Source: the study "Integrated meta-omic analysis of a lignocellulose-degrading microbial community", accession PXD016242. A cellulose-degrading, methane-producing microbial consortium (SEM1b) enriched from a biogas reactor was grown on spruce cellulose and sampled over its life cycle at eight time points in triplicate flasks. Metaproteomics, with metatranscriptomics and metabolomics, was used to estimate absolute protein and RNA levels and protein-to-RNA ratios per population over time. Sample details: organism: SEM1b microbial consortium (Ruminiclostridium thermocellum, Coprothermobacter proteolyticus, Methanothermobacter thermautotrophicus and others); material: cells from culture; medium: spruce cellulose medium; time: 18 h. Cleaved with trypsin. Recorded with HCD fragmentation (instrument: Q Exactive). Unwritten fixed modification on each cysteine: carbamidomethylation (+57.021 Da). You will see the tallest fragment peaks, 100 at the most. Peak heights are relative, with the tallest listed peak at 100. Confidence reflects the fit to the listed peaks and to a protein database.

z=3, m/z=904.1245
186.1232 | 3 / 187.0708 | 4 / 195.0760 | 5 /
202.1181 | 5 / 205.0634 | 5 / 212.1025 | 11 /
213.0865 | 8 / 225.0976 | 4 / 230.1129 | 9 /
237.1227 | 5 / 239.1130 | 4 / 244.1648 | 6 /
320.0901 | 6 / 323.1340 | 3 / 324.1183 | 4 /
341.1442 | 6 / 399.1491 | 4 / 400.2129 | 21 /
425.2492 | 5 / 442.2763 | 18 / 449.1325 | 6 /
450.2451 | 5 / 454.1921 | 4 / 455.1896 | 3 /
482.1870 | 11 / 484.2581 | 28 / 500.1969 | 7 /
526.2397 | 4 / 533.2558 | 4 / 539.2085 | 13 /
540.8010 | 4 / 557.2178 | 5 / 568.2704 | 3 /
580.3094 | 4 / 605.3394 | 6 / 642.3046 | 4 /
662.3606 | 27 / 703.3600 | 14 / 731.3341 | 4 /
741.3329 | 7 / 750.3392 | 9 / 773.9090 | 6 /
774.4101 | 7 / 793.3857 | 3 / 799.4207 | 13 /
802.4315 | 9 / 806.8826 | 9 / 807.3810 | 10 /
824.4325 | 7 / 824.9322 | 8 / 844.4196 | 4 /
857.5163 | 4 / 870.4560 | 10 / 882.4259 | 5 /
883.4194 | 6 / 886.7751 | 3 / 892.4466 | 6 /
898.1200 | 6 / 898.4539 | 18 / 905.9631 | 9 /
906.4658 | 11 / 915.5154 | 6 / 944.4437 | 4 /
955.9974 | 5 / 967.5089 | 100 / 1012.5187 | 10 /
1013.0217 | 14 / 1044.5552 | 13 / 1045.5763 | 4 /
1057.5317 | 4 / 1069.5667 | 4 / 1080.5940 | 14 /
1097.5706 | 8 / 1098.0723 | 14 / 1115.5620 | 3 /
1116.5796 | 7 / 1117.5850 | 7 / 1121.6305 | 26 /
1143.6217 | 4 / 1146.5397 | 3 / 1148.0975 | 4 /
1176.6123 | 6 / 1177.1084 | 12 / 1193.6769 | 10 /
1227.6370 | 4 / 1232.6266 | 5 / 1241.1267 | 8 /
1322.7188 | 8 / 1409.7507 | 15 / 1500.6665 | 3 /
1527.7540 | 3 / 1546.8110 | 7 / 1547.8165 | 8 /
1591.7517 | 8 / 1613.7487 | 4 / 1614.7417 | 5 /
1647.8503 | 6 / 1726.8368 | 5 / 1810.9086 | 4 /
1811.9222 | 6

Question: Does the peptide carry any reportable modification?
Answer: No, nothing to report.

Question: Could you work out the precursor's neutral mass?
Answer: Take the m/z, subtract 1.00728, multiply what remains by 3, and you get 2709.352 Da.

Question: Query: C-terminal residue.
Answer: Arginine [R].

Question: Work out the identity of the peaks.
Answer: 187.0708 = internal EG, 202.1181 = a2, 212.1025 = b2-H2O, 213.0865 = b2-NH3, 225.0976 = internal HS, 230.1129 = b2, 239.1130 = internal TH, 341.1442 = b3-H2O, 399.1491 = b4-NH3, 400.2129 = y7²⁺, 425.2492 = y4-NH3, 442.2763 = y4, 455.1896 = internal THSE, 484.2581 = y9²⁺, 500.1969 = b5-NH3, 526.2397 = internal PAHGY, 540.8010 = y10²⁺, 557.2178 = b6-NH3, 605.3394 = y5, 642.3046 = b12-H2O²⁺, 662.3606 = y6, 750.3392 = b14-H2O²⁺, 773.9090 = y14²⁺, 774.4101 = y14²⁺+i, 799.4207 = y7, 806.8826 = b15-H2O²⁺, 807.3810 = b15-NH3²⁺, 824.4325 = y15²⁺, 824.9322 = y15²⁺+i, 870.4560 = y8, 882.4259 = b9-H2O, 883.4194 = b9-NH3, 898.1200 = prec-H2O³⁺, 898.4539 = prec-NH3³⁺, 905.9631 = y16²⁺, 906.4658 = y16²⁺+i, 967.5089 = y9, 1012.5187 = y18²⁺, 1013.0217 = y18²⁺+i, 1080.5940 = y10, 1097.5706 = y20²⁺, 1098.0723 = y20²⁺+i, 1146.5397 = b11-H2O, 1148.0975 = y21²⁺, 1176.6123 = y22²⁺, 1177.1084 = y22²⁺+i, 1193.6769 = y11, 1241.1267 = y23²⁺, 1322.7188 = y12, 1409.7507 = y13, 1500.6665 = b14-NH3, 1546.8110 = y14, 1547.8165 = y14+i, 1613.7487 = b15-NH3, 1614.7417 = b15-NH3+i, 1647.8503 = y15, 1726.8368 = b16-NH3, 1810.9086 = y16, 1811.9222 = y16+i

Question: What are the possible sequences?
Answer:
* QTEGTGINVYTHSELLPAHGYPGLR (confident, 99%)

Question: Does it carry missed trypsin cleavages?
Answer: No.

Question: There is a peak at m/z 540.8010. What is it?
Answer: m/z 540.8010 is labelled y10²⁺, which refers to the last 10 residues (LPAHGYPGLR), charge 2+.

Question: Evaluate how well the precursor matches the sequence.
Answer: +0.2 ppm, based on a calculated m/z of 904.1243.